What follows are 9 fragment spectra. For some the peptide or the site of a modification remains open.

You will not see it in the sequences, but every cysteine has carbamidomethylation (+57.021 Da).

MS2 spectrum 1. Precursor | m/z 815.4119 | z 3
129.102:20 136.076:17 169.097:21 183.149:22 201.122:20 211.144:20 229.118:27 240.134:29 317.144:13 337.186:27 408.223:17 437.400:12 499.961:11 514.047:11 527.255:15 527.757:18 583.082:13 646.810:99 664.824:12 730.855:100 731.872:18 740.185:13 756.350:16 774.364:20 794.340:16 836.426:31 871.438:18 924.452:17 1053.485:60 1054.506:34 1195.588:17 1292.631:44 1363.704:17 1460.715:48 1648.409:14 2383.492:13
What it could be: {"VESTQASAPIPAPAAPTTQKSS[Phospho]PK": "possible", "VESTQASAPIPAPAAPTTQKS[Phospho]SPK": "unlikely", "VESTQASAPIPAPAAPTT[Phospho]QKSSPK": "unlikely"}
Organism: Caenorhabditis elegans
Labelled peaks under the best match: 1053.485 -> y9 | 527.255 -> y9++ | 1195.588 -> y11 +AA | 1292.631 -> y12 +P | 646.810 -> y12++ | 1460.715 -> y14 +PA | 730.855 -> y14++ | 871.438 -> y17++ +API | 229.118 -> b2 +VE | 774.364 -> b8 | 129.102 -> y1-H2O | 756.350 -> b8-H2O | 201.122 -> a2 | 169.097 -> internal AP | 183.149 -> internal PI-CO | 211.144 -> internal PI | 240.134 -> internal APA | 317.144 -> internal STQ | 337.186 -> internal PAPA | 408.223 -> internal PAPAA | 527.757 -> y9++ 13C

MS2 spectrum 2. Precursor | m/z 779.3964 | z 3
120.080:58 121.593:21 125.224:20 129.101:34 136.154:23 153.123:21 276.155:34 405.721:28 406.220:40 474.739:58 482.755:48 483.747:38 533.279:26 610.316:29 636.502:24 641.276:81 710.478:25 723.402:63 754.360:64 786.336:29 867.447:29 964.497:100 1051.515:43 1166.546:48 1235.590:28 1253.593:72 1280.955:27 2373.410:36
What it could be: {"TPLNPSISSSVSDSPILSYDEK": "probable"}
Molecular formula: C101H162N24O39; Calculated monoisotopic mass: 2335.1431 Da; Organism: Caenorhabditis elegans
Labelled peaks: 276.155 -> y2 +EK | 641.276 -> y5 +SYD | 754.360 -> y6 +L | 867.447 -> y7 +I | 964.497 -> y8 +P | 482.755 -> y8++ | 1051.515 -> y9 +S | 1166.546 -> y10 +D | 1253.593 -> y11 +S | 610.316 -> b6 | 723.402 -> b7 +I | 129.101 -> y1-H2O | 1235.590 -> y11-H2O

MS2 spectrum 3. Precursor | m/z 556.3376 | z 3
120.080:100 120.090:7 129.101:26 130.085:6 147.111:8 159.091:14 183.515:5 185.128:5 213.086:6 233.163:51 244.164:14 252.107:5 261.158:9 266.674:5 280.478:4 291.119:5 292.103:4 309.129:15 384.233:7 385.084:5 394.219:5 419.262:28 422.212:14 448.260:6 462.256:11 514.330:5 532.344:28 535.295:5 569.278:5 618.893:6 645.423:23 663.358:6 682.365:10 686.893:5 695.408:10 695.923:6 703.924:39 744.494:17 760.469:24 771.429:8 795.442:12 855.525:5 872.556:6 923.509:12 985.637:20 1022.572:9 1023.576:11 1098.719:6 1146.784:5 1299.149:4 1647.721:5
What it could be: {"FLGNHIIQVLLGSKK": "confident"}
Molecular formula: C78H131N21O19; Calculated monoisotopic mass: 1665.9930 Da; Organism: Caenorhabditis elegans
Labelled peaks: 147.111 -> y1 +K | 419.262 -> y4 +GSK | 532.344 -> y5 +L | 266.674 -> y5++ | 645.423 -> y6 +L | 744.494 -> y7 +V | 872.556 -> y8 +Q | 985.637 -> y9 +I | 1098.719 -> y10 +I | 703.924 -> y13++ +GNH | 760.469 -> y14++ +L | 261.158 -> b2 +FL | 569.278 -> b5 +GNH | 682.365 -> b6 +I | 795.442 -> b7 +I | 923.509 -> b8 +Q | 462.256 -> b8++ | 1022.572 -> b9 +V | 129.101 -> y1-H2O | 130.085 -> y1-NH3 | 514.330 -> y5-H2O | 855.525 -> y8-NH3 | 695.408 -> y13-NH3++ | 233.163 -> a2 | 252.107 -> internal NH | 309.129 -> internal GNH | 422.212 -> internal LGNH | 120.080 -> imm(F)

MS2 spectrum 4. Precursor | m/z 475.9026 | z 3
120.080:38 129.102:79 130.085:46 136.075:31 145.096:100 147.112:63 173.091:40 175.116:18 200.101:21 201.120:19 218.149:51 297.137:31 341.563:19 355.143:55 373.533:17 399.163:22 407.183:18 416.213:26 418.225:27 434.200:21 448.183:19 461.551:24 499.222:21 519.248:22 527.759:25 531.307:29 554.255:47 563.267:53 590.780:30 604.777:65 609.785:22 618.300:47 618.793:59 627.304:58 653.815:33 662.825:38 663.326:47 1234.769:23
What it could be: {"TAQAIADSVLAEAK + a calcium ion in place of two protons (+37.947 Da) (site open)": "probable"}
Organism: Caenorhabditis elegans
Labelled peaks: 147.112 -> y1 +K | 218.149 -> y2 +A | 418.225 -> y4 +AE | 531.307 -> y5 +L | 527.759 -> y10++ | 563.267 -> y11++ +A | 627.304 -> y12++ +Q | 662.825 -> y13++ +A | 173.091 -> b2 +TA | 129.102 -> y1-H2O | 130.085 -> y1-NH3 | 201.120 -> y2-NH3 | 519.248 -> y10-NH3++ | 618.300 -> y12-H2O++ | 618.793 -> y12-NH3++ | 653.815 -> y13-H2O++ | 145.096 -> a2 | 200.101 -> internal AQ | 663.326 -> y13++ 13C

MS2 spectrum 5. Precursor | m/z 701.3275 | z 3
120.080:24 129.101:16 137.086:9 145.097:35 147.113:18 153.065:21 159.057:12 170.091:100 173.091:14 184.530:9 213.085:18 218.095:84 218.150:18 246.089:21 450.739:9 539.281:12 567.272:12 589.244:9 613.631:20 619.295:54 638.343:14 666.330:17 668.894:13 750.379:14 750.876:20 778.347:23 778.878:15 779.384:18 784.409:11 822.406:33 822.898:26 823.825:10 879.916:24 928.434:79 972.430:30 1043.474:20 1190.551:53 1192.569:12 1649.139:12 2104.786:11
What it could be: {"NMPDSGPLVFAGHGSSAEEAK picked at isotope +1": "confident"}
Molecular formula: C89H137N25O32S; Calculated monoisotopic mass: 2099.9582 Da; Organism: Caenorhabditis elegans
Labelled peaks: 147.113 -> y1 +K | 218.150 -> y2 +A | 778.347 -> y8 | 972.430 -> y10 +GH | 1043.474 -> y11 +A | 1190.551 -> y12 +F | 750.379 -> y15++ +PLV | 778.878 -> y16++ +G | 822.406 -> y17++ +S | 879.916 -> y18++ +D | 928.434 -> y19++ +P | 619.295 -> y19+++ | 246.089 -> b2 +NM | 129.101 -> y1-H2O | 218.095 -> a2 | 213.085 -> internal PD | 567.272 -> internal PDSGPL | 120.080 -> imm(F) | 750.876 -> y15++ 13C | 779.384 -> y16++ 13C

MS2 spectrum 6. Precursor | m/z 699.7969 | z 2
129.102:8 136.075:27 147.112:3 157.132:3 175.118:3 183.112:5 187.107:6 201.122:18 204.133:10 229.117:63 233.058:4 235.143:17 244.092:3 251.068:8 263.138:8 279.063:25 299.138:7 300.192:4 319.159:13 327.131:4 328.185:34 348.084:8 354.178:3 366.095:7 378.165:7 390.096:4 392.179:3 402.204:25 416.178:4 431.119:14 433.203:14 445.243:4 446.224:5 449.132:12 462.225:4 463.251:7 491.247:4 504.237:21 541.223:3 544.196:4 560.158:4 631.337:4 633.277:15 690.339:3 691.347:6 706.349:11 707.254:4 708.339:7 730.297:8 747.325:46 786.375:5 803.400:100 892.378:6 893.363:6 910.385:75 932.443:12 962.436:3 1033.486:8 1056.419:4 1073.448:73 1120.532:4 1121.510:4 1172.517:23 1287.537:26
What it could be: {"M[Dioxidation]DSTEPPFSEAR": "probable"}
Molecular formula: C57H87N15O24S; Calculated monoisotopic mass: 1397.5769 Da; Organism: Caenorhabditis elegans
Labelled peaks: 175.118 -> y1 +R | 462.225 -> y4 +SEA | 706.349 -> y6 +PF | 803.400 -> y7 +P | 402.204 -> y7++ | 932.443 -> y8 +E | 1033.486 -> y9 +T | 279.063 -> b2 +M[Dioxidation]D | 366.095 -> b3 +S | 786.375 -> y7-NH3 | 348.084 -> b3-H2O | 449.132 -> b4-H2O | 251.068 -> a2

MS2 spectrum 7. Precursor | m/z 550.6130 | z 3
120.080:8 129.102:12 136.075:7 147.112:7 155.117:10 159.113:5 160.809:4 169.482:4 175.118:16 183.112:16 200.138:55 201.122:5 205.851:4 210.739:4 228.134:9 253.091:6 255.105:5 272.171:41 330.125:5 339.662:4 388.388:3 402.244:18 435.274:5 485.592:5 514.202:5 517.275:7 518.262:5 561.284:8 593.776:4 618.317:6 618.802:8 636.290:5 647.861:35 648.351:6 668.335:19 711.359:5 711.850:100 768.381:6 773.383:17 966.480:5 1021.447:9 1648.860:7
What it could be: {"NLSVDRPSYTN[Deamidated]LNR": "confident"}
Molecular formula: C69H112N22O25; Calculated monoisotopic mass: 1648.8169 Da; Organism: Caenorhabditis elegans
Labelled peaks: 175.118 -> y1 +R | 402.244 -> y3 +LN | 517.275 -> y4 +N[Deamidated] | 618.317 -> y5 +T | 561.284 -> y9++ | 618.802 -> y10++ +D | 668.335 -> y11++ +V | 711.850 -> y12++ +S | 768.381 -> y13++ +L | 228.134 -> b2 +NL | 200.138 -> a2 | 183.112 -> internal LS-H2O | 201.122 -> internal LS | 136.075 -> imm(Y)

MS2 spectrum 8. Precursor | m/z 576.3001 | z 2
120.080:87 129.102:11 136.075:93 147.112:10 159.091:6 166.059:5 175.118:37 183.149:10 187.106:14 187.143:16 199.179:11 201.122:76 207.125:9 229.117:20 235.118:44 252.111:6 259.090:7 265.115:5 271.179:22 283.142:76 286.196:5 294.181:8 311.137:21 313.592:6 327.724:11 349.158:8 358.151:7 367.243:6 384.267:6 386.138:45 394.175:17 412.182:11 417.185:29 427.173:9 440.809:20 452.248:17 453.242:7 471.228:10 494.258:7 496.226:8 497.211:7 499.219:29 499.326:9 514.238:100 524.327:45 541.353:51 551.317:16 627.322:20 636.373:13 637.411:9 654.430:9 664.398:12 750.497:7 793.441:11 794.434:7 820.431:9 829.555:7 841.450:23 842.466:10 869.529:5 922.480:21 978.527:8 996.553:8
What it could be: {"DLEEIVGTFK picked at isotope +1": "probable"}
Molecular formula: C52H83N11O18; Calculated monoisotopic mass: 1149.5918 Da; Organism: Caenorhabditis elegans
Labelled peaks: 147.112 -> y1 +K | 294.181 -> y2 +F | 452.248 -> y4 +GT | 551.317 -> y5 +V | 664.398 -> y6 +I | 793.441 -> y7 +E | 922.480 -> y8 +E | 229.117 -> b2 +DL | 129.102 -> y1-H2O | 201.122 -> a2 | 120.080 -> imm(F)

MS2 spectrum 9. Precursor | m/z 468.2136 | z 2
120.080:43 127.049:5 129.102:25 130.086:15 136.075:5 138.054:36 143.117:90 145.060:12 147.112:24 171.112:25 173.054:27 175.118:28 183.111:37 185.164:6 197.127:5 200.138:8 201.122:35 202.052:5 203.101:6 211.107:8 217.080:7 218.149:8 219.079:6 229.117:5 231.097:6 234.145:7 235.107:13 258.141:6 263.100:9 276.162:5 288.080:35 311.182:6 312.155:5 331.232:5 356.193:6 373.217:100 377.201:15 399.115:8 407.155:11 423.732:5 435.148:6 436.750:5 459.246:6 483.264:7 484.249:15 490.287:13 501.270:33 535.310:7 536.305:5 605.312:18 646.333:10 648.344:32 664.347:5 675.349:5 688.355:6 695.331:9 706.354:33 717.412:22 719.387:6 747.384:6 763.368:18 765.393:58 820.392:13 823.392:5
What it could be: {"N[Deamidated]GDFQPTR": "confident"}
Molecular formula: C39H58N12O15; Calculated monoisotopic mass: 934.4145 Da; Organism: Caenorhabditis elegans
Labelled peaks: 175.118 -> y1 +R | 276.162 -> y2 +T | 373.217 -> y3 +P | 501.270 -> y4 +Q | 648.344 -> y5 +F | 763.368 -> y6 +D | 820.392 -> y7 +G | 173.054 -> b2 +N[Deamidated]G | 288.080 -> b3 +D | 435.148 -> b4 +F | 356.193 -> y3-NH3 | 483.264 -> y4-H2O | 484.249 -> y4-NH3 | 145.060 -> a2 | 407.155 -> a4 | 120.080 -> imm(F)

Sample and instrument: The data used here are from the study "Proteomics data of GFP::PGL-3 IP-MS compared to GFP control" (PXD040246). The sample analysed here came from Caenorhabditis elegans. Sample details: material: embryos; treatment: heat stress (26 °C); extract: GFP-Trap immunoprecipitation. Peptides were produced with trypsin as the protease. Instrument: Orbitrap Exploris 480 (fragmentation by HCD).